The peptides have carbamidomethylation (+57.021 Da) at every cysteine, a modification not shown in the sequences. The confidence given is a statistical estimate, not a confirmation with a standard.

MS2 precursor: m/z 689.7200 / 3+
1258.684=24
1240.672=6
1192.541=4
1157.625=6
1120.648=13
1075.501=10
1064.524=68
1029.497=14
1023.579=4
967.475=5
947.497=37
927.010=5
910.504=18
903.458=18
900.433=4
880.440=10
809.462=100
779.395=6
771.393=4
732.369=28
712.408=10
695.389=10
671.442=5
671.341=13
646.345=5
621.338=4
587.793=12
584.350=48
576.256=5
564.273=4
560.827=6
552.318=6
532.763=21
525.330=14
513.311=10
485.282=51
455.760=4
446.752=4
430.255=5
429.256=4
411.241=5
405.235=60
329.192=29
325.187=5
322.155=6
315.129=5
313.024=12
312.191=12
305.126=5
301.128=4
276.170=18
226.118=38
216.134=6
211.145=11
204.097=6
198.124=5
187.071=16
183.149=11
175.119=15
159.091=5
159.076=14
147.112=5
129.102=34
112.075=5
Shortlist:
  SKPPAGGPSPAPLTPQVGVPGR (confidence 90%)
Modifications: none
Mass error: +5.3 ppm
Intensity explained: 57%
Cleavages seen: 11 of 21
Observed mass: 2066.138 Da
Assigned peaks:
y1+: 175.119
internal PL-CO: 183.149
b2-H2O+: 198.124
internal PL: 211.145
b2+: 216.134
internal PQ: 226.118
internal PLT: 312.191
internal PQV: 325.187
y3+: 329.192
y8++: 405.235
y9-H2O++: 446.752
y9++: 455.760
y5+: 485.282
y11-NH3++: 552.318
y11++: 560.827
y6+: 584.350
y7-NH3+: 695.389
y7+: 712.408
b9+: 779.395
y8+: 809.462
y9+: 910.504
b11+: 947.497
y10+: 1023.579
y11+: 1120.648
b13+: 1157.625
b14-H2O+: 1240.672
b14+: 1258.684

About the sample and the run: The sample is from Homo sapiens. Peptides were fragmented with HCD.